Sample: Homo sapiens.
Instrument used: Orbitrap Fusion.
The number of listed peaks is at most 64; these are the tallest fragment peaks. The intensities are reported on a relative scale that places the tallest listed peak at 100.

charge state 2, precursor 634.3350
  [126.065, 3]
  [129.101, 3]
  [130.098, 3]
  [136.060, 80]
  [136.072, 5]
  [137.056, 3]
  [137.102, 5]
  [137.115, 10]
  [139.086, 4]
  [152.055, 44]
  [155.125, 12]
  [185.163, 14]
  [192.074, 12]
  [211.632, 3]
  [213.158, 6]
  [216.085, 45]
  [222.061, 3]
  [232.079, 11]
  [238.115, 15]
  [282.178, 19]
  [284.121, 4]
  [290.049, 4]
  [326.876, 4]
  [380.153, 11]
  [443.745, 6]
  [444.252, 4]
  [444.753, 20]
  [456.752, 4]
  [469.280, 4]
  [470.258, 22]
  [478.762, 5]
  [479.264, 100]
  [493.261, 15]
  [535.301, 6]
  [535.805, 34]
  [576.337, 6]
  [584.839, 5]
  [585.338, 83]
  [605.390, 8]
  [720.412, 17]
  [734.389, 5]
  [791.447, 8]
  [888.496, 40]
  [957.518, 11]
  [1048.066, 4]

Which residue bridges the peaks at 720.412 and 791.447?
The peaks are 71.035 apart, matching alanine (A) with residue mass 71.037.

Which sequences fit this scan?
{"VLS(+79.97)PADK(+8.01)TNVK(+8.01)": "very strong, 99%"}

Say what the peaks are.
y_1 155.125; y_4 469.280; y_5 605.390; y_6 720.412; y_7 791.447; y_8 888.496; y_8^2 444.753; b_2 213.158; b_3 380.153; y_1-H2O 137.115; y_9-H3PO4 957.518; y_9-H3PO4^2 479.264; y_10-H3PO4^2 535.805; b_3-H3PO4 282.178; a_2 185.163; p-H3PO4^2 585.338; internal PAD 284.121

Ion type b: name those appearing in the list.
b2 and b3.

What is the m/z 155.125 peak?
At m/z 155.125: y_1, corresponding to the last residue (K), charge 1+.